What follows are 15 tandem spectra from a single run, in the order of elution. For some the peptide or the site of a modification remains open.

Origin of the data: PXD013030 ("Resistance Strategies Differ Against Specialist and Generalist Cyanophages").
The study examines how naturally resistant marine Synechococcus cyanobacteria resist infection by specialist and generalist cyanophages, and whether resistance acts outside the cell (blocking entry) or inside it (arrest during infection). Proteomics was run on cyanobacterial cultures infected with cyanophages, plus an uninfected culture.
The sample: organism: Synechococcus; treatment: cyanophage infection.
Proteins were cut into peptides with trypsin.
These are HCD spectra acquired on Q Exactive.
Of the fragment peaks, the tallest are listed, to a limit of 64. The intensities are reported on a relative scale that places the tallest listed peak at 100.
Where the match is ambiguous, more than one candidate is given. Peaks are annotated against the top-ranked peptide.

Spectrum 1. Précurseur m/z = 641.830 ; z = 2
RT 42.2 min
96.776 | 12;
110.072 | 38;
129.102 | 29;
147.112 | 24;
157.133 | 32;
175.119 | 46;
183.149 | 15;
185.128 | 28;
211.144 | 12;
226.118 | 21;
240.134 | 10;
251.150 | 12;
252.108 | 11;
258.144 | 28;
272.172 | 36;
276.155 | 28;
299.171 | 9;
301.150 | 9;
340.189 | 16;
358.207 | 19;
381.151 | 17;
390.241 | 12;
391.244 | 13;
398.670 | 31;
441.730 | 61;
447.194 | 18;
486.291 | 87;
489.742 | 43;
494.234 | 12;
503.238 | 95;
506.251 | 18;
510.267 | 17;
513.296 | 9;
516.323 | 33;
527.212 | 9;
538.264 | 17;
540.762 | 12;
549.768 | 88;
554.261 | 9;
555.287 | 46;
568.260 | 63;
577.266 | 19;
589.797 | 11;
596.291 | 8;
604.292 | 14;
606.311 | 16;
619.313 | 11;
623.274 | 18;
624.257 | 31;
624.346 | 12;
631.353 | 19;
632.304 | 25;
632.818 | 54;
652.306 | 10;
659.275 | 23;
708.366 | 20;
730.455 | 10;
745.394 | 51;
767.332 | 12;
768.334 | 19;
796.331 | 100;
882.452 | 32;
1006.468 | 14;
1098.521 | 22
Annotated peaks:
175.12 → y1
516.32 → y4
631.35 → y5
745.39 → y6
882.45 → y7
441.73 → y7^2+
506.25 → y8^2+
1098.52 → y9
549.77 → y9^2+
606.31 → y10^2+
185.13 → b2
538.26 → b5
652.31 → b6
767.33 → b7
540.76 → y9-18^2+
157.13 → a2
510.27 → a5
632.82 → p-18^2+
381.15 → internal EHN
110.07 → immonium H
Peptide: ALSEHNDGK[Carbamidomethyl]VR
Reliability: likely, 70%

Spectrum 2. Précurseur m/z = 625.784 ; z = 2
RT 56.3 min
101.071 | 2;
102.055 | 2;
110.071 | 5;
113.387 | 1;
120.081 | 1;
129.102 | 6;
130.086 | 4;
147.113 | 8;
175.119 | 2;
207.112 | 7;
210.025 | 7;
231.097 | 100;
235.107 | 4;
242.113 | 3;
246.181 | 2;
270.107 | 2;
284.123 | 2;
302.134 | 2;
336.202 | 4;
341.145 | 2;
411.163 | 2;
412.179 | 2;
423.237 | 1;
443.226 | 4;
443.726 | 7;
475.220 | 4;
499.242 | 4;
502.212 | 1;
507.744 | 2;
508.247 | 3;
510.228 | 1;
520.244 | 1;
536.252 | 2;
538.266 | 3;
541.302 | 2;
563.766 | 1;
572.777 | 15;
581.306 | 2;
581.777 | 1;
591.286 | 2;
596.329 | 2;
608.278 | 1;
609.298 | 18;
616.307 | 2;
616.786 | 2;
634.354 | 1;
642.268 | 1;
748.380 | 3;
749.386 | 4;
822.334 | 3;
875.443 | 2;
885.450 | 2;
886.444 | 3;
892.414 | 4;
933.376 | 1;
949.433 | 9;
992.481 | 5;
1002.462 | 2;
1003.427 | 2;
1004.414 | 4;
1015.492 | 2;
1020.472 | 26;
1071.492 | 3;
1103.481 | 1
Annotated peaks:
231.10 → y2
302.13 → y3
642.27 → y7
336.20 → b3
423.24 → b4
538.27 → b5
609.30 → b6
892.41 → b9
949.43 → b10
475.22 → b10^2+
1020.47 → b11
284.12 → y3-18
341.15 → y4-18
591.29 → b6-18
1002.46 → b11-18
581.31 → a6
992.48 → a11
411.16 → internal HSDA
412.18 → internal PGEGA
102.06 → immonium E
110.07 → immonium H
Peptide: VVHSDAPGEGAPD
Reliability: confident, 99%

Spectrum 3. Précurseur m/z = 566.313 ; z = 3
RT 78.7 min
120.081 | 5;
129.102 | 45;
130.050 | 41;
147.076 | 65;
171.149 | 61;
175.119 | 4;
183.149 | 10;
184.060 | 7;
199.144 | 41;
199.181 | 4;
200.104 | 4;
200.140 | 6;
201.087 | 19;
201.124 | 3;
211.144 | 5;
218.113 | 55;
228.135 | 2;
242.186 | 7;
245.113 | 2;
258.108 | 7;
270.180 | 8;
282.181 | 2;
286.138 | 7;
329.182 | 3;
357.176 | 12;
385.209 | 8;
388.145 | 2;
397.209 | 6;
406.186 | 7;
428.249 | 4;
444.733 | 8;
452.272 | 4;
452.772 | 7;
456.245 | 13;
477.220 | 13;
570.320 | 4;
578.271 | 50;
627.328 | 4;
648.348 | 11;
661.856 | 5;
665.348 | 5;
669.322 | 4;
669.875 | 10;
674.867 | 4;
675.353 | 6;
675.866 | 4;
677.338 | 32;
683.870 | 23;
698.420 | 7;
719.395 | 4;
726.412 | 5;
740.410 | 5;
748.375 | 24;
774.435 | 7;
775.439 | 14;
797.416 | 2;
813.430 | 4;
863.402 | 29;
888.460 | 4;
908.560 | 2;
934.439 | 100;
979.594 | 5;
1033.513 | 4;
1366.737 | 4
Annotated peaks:
147.08 → y1
218.11 → y2
242.19 → b2
570.32 → b5
698.42 → b6
908.56 → b8
979.59 → b9
648.35 → b12^2+
1366.74 → b13
683.87 → b13^2+
740.41 → b14^2+
130.05 → y1-17
200.10 → y2-18
201.09 → y2-17
385.21 → y4-17
674.87 → b13-18^2+
675.35 → b13-17^2+
282.18 → internal PIA
388.15 → internal ADSN
397.21 → internal PIAD
Peptide: IKEQAKPIADSNAIAQ
Reliability: confident, 98%

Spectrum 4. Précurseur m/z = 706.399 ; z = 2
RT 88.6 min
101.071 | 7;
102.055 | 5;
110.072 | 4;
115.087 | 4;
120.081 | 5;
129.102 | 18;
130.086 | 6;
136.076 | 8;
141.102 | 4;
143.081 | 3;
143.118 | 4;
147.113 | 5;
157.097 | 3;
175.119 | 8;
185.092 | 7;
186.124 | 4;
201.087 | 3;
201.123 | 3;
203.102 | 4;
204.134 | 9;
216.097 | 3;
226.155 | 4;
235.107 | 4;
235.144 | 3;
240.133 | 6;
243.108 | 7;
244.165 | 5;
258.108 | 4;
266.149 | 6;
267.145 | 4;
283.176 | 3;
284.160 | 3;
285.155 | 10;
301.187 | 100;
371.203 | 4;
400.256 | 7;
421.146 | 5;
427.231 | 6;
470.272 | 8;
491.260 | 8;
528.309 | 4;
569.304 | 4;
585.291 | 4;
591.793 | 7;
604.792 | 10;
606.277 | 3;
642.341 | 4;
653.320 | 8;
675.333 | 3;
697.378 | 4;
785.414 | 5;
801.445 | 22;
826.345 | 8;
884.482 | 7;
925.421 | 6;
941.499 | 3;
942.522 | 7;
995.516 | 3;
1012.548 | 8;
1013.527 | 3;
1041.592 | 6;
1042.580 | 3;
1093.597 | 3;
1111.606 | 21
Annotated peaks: none made
Peptide: none found

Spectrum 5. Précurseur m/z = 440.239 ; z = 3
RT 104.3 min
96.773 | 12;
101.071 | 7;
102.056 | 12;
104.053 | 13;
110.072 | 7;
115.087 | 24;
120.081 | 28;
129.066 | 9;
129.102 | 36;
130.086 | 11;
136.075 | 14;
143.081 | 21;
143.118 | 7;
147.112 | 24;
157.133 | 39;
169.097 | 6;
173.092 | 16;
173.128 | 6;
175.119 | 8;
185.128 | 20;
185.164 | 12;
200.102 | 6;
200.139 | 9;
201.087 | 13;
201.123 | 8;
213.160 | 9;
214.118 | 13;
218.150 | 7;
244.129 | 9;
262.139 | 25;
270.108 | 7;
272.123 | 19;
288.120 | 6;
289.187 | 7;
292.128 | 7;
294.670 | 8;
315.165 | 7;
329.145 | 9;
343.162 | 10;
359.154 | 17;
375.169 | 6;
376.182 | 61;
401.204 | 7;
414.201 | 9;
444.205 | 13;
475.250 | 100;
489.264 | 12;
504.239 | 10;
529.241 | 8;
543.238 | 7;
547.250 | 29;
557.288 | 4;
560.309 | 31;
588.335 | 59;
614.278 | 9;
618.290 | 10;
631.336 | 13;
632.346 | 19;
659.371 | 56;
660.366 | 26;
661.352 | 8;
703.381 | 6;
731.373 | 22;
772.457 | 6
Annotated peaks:
147.11 → y1
262.14 → y2
376.18 → y3
475.25 → y4
588.34 → y5
294.67 → y5^2+
659.37 → y6
772.46 → y7
375.17 → b3
547.25 → b5
731.37 → b7
129.10 → y1-18
130.09 → y1-17
244.13 → y2-18
359.15 → y3-17
529.24 → b5-18
703.38 → a7
157.13 → internal AL-28
173.09 → internal TA
185.13 → internal AL
185.16 → internal IV-28
213.16 → internal IV
214.12 → internal VN
270.11 → internal DTA-18
288.12 → internal DTA
329.15 → internal VND
401.20 → internal DTAL
104.05 → immonium M
Peptide: MKDTALAIVNDK
Reliability: confident, 99%

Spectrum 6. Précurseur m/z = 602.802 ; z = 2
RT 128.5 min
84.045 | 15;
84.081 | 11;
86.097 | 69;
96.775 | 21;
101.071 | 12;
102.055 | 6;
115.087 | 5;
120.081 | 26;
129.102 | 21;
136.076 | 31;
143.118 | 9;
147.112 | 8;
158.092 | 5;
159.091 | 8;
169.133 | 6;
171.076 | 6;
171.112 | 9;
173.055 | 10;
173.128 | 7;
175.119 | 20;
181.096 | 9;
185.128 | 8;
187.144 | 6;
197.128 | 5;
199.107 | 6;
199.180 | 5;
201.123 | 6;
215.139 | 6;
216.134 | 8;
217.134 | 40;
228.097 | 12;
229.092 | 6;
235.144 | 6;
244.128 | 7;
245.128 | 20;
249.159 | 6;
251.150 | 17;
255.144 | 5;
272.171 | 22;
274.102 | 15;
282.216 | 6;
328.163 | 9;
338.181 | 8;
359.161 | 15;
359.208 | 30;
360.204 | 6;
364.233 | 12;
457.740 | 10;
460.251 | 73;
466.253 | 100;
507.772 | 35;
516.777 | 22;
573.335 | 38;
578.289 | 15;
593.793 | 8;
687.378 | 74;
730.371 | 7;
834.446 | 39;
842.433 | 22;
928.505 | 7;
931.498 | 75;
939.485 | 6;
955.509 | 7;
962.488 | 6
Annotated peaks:
175.12 → y1
272.17 → y2
359.21 → y3
460.25 → y4
573.34 → y5
687.38 → y6
834.45 → y7
931.50 → y8
466.25 → y8^2+
516.78 → y9^2+
173.06 → b2
274.10 → b3
158.09 → y1-17
255.14 → y2-17
457.74 → y8-17^2+
507.77 → y9-18^2+
593.79 → p-18^2+
171.11 → internal TP-28
181.10 → internal TP-18
187.14 → internal IT-28
197.13 → internal IT-18
199.11 → internal TP
215.14 → internal IT
217.13 → internal PF-28
245.13 → internal PF
86.10 → immonium L/I
120.08 → immonium F
Peptide: GDTPFNITSPR
Reliability: confident, 99%

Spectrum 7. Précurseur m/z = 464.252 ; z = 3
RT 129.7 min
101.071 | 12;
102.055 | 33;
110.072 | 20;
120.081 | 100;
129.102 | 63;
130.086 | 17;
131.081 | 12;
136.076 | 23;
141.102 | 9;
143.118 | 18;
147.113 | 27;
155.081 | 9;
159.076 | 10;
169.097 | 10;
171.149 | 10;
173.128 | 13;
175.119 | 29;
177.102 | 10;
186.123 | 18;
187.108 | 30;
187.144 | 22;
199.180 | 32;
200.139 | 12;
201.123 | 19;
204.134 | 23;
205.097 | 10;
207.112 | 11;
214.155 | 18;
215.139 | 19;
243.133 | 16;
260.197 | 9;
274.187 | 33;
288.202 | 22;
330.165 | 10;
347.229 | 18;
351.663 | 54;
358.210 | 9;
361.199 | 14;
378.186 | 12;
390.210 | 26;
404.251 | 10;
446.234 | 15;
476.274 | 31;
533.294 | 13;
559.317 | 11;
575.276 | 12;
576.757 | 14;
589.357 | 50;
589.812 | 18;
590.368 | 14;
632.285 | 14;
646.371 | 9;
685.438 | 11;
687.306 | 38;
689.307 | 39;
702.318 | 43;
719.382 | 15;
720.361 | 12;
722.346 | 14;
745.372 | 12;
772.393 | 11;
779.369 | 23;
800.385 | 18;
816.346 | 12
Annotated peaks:
147.11 → y1
260.20 → y2
347.23 → y3
476.27 → y4
589.36 → y5
159.08 → b2
689.31 → b6
129.10 → y1-18
130.09 → y1-17
131.08 → a2
102.06 → immonium E
Peptide: SAK[Carbamidomethyl]TDEILESLK
Reliability: unlikely, 25%
Not ruled out: SAKTDEILE[Carbamidomethyl]SLK [unlikely, 15%]; SAKTDE[Carbamidomethyl]ILESLK [unlikely, 10%]; [Carbamidomethyl]-SAKTDEILESLK [unlikely, 10%]
The doubt is over which residue is modified.

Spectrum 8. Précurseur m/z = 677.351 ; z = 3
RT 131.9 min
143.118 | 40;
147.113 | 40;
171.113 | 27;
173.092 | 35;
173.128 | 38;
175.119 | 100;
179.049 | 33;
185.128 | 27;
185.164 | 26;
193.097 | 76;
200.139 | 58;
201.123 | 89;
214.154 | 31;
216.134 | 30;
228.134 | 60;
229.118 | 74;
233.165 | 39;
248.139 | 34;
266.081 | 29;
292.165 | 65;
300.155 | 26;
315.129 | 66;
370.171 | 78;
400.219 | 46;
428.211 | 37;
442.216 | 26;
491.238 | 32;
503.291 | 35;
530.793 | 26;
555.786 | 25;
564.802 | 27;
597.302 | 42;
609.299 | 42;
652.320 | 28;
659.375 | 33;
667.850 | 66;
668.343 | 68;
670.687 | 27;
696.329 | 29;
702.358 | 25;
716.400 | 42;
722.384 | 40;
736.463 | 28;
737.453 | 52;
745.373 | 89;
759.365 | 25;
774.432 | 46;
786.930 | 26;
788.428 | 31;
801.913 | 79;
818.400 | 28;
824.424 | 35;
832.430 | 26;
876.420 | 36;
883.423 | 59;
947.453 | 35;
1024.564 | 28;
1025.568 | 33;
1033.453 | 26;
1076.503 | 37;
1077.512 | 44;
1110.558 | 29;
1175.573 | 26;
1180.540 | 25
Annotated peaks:
175.12 → y1
716.40 → y5
876.42 → y6
947.45 → y7
1076.50 → y8
1175.57 → y9
652.32 → y10^2+
745.37 → y12^2+
801.91 → y13^2+
315.13 → b4
428.21 → b5
400.22 → a5
300.16 → internal ADI
1077.51 → y8 isotope
Peptide: AGADIISVQVEAC[Carbamidomethyl]PH[Carbamidomethyl]LHR
Reliability: unlikely, 20%
Not ruled out: AGADIISVQVEAC[Carbamidomethyl]PHLH[Carbamidomethyl]R [unlikely, 20%]
The doubt is over which residue is modified.

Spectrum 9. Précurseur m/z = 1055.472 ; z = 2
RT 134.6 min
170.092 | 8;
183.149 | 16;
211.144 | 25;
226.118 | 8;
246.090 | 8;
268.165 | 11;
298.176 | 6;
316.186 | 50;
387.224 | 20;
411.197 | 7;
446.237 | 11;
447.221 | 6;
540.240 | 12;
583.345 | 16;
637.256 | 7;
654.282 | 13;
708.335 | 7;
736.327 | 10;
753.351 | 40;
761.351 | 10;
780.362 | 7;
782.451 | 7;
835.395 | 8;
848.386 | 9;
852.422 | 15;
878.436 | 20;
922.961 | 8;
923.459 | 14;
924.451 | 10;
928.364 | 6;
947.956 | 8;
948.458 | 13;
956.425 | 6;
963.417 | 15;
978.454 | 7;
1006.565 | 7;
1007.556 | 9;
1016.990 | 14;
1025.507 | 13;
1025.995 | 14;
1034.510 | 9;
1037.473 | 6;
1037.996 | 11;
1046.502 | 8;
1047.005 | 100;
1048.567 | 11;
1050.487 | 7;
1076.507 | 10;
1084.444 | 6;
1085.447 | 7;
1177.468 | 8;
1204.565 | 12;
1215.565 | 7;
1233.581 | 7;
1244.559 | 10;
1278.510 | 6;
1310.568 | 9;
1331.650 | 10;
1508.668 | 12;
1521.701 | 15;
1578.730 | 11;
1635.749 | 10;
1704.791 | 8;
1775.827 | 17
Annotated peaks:
446.24 → y4
848.39 → y7
963.42 → y8
1076.51 → y9
1204.57 → y10
1521.70 → y13
761.35 → y13^2+
1578.73 → y14
1635.75 → y15
246.09 → b2
1775.83 → y17-18
1244.56 → b13-18
Peptide: [Carbamidomethyl]-GMAGTGGPGYQIDC[Carbamidomethyl]EINGQK
Reliability: unlikely, 35%

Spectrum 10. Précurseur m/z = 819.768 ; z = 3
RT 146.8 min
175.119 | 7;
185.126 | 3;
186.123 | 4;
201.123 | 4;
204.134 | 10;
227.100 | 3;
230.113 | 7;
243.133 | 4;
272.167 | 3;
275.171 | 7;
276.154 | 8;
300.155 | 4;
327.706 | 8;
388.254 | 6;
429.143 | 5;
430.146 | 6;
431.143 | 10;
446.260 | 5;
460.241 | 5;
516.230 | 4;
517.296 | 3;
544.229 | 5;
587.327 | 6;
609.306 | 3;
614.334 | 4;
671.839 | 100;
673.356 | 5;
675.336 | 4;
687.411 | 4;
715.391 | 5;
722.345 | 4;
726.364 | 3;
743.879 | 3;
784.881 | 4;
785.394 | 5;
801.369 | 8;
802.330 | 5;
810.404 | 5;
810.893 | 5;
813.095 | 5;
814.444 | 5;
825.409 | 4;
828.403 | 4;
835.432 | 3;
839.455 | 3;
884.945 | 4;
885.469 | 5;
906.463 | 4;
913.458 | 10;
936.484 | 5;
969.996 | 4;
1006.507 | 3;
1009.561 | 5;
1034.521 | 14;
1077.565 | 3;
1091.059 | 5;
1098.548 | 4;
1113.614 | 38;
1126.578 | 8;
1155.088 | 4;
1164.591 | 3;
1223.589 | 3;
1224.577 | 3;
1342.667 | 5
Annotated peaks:
204.13 → y2
275.17 → y3
388.25 → y4
517.30 → y5
1113.61 → y11
327.71 → b5^2+
1342.67 → b13
671.84 → b13^2+
784.88 → b15^2+
828.40 → b16^2+
884.95 → b17^2+
913.46 → b18^2+
970.00 → b19^2+
1034.52 → b20^2+
1091.06 → b21^2+
1126.58 → b22^2+
1155.09 → b23^2+
186.12 → y2-18
813.10 → p-18^3+
201.12 → internal SI
230.11 → internal SAA
243.13 → internal IE
300.16 → internal GIE
Peptide: RLIRDEASGSAADPESIGIELAGK as its M+2 isotope
Reliability: confident, 99%

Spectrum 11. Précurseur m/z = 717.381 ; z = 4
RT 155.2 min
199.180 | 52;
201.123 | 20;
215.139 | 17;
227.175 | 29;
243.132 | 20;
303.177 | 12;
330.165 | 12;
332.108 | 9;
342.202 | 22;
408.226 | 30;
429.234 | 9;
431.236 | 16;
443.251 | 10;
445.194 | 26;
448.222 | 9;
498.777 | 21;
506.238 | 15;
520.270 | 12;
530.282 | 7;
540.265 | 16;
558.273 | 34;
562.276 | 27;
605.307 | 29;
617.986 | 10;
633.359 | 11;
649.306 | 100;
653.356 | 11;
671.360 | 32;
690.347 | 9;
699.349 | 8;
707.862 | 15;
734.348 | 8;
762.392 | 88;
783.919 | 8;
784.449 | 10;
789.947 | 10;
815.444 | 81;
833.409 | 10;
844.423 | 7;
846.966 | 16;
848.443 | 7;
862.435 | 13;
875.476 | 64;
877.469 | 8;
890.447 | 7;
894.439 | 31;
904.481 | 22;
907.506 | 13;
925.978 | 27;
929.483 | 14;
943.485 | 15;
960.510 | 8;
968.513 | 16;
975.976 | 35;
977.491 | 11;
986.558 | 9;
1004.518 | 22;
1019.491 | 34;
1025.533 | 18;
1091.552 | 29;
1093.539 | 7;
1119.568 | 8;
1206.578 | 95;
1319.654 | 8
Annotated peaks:
506.24 → y5
605.31 → y6
815.44 → y8
408.23 → y8^2+
929.48 → y9
243.13 → b2
789.95 → b14^2+
846.97 → b15^2+
904.48 → b16^2+
968.51 → b17^2+
1025.53 → b18^2+
201.12 → y2-17
960.51 → y18-18^2+
215.14 → a2
Peptide: LEINKAEETIRPLANDQNPLVC[Carbamidomethyl]GAAK as its M+2 isotope
Reliability: probable, 90%

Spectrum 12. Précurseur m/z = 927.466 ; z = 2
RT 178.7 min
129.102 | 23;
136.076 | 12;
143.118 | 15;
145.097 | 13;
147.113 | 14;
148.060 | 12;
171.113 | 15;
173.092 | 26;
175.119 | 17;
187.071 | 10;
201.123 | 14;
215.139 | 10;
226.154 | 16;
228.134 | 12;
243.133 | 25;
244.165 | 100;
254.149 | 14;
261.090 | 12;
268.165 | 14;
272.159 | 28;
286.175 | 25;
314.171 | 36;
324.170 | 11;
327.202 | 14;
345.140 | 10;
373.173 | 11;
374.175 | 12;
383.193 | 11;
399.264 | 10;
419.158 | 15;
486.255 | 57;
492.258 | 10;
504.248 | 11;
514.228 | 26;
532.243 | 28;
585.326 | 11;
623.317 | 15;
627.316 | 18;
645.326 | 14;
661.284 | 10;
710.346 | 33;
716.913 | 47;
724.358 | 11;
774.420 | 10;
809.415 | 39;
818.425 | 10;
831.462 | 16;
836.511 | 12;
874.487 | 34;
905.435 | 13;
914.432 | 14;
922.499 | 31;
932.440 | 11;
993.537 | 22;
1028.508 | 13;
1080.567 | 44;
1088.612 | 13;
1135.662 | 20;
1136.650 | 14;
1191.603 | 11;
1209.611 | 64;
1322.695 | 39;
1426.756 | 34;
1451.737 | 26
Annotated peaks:
148.06 → y1
486.26 → y5
623.32 → y6
710.35 → y7
809.42 → y8
922.50 → y9
993.54 → y10
1080.57 → y11
1209.61 → y12
1322.70 → y13
1451.74 → y14
171.11 → b2
272.16 → b3
532.24 → b5
645.33 → b6
932.44 → b9
818.43 → b16^2+
1191.60 → y12-18
254.15 → b3-18
514.23 → b5-18
627.32 → b6-18
914.43 → b9-18
143.12 → a2
244.17 → a3
504.25 → a5
215.14 → internal EI-28
243.13 → internal EI
261.09 → internal ME
268.17 → internal PAV
374.18 → internal MEI
419.16 → internal GTME
Peptide: LGTMEIESALVSHPAVAE
Reliability: confident, 99%

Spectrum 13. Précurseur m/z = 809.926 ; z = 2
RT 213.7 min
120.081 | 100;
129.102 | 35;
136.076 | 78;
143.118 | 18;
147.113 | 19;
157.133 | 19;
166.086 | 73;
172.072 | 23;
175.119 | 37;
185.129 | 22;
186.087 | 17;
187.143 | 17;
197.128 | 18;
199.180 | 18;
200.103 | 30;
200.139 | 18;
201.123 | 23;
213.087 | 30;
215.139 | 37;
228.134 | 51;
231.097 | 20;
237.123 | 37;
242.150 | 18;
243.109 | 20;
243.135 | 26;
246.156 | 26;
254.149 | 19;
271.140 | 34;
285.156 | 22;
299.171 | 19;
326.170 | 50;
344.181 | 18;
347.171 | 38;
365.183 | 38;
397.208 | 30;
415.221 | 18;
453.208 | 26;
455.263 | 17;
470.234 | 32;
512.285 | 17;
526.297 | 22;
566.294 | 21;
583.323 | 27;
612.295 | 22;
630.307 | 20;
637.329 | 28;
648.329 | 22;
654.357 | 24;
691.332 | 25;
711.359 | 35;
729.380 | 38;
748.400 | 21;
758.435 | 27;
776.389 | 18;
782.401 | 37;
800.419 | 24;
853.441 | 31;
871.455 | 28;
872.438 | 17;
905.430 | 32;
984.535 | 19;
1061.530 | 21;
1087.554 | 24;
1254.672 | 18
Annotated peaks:
166.09 → y1
237.12 → y2
365.18 → y3
748.40 → y7
231.10 → b2
344.18 → b3
415.22 → b4
630.31 → b6
729.38 → b7
800.42 → b8
871.46 → b9
984.54 → b10
1254.67 → b13
347.17 → y3-18
213.09 → b2-18
326.17 → b3-18
397.21 → b4-18
612.30 → b6-18
711.36 → b7-18
782.40 → b8-18
853.44 → b9-18
242.15 → internal VAA
271.14 → internal GNV
285.16 → internal LGN
299.17 → internal QVA
120.08 → immonium F
Peptide: ETLASQVAALGNVQAF
Reliability: confident, 99%

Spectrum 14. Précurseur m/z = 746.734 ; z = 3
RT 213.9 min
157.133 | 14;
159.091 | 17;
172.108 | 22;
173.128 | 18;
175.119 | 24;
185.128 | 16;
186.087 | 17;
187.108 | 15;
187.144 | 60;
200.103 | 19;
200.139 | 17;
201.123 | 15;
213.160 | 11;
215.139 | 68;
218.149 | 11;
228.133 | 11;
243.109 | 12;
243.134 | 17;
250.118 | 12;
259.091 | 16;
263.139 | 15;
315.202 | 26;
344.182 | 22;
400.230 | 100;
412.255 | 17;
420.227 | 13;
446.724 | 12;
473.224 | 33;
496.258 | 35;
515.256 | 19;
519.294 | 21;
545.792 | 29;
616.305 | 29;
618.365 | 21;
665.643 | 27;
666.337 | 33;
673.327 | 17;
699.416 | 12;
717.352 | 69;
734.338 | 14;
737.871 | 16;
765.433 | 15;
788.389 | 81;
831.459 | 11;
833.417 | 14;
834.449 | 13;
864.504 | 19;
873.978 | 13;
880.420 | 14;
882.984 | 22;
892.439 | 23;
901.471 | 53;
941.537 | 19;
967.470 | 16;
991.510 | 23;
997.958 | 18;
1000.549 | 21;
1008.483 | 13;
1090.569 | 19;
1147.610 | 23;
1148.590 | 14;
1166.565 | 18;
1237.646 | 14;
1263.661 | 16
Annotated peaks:
175.12 → y1
400.23 → y3
515.26 → y4
616.31 → y5
717.35 → y6
788.39 → y7
901.47 → y8
1000.55 → y9
1147.61 → y10
882.98 → y16^2+
215.14 → b2
344.18 → b3
473.22 → b4
892.44 → b8
991.51 → b9
1090.57 → b10
1237.65 → b11
873.98 → y16-18^2+
187.14 → a2
157.13 → internal LA-28
185.13 → internal LA
200.14 → internal QV-28
213.16 → internal VL
228.13 → internal QV
243.13 → internal LE
259.09 → internal EE
420.23 → internal PPPQ
519.29 → internal PPPQV
618.37 → internal PPPQVV
Peptide: TLEEPPPQVVFVLATTDPQR as its M+1 isotope
Reliability: confident, 99%

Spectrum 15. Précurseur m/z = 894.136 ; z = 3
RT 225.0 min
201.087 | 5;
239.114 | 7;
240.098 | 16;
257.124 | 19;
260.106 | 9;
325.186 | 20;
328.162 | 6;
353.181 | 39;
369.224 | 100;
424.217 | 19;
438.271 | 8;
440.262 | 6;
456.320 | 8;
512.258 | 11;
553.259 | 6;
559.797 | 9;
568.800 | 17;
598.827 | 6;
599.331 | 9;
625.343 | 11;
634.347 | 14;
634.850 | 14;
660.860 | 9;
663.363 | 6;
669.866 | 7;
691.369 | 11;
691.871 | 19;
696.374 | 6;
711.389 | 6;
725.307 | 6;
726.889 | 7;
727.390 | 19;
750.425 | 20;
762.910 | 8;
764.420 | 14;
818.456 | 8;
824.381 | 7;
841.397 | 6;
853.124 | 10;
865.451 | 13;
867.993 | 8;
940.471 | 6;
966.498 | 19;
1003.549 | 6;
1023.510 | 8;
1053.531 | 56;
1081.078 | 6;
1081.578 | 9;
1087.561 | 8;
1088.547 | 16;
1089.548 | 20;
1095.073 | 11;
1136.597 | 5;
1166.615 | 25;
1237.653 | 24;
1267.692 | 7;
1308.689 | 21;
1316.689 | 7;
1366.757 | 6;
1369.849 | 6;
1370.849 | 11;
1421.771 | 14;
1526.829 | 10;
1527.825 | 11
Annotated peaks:
369.22 → y3
440.26 → y4
727.39 → y6
257.12 → b2
841.40 → b8
940.47 → b9
1267.69 → b12
239.11 → b2-18
240.10 → b2-17
353.18 → b3-17
424.22 → b4-17
553.26 → b5-17
725.31 → b7-17
824.38 → b8-17
1023.51 → b10-18
1136.60 → b11-18
Peptide: QQLAEDGVVTILAAISTDGAM[Carbamidomethyl]VAPPR
Reliability: possible, 40%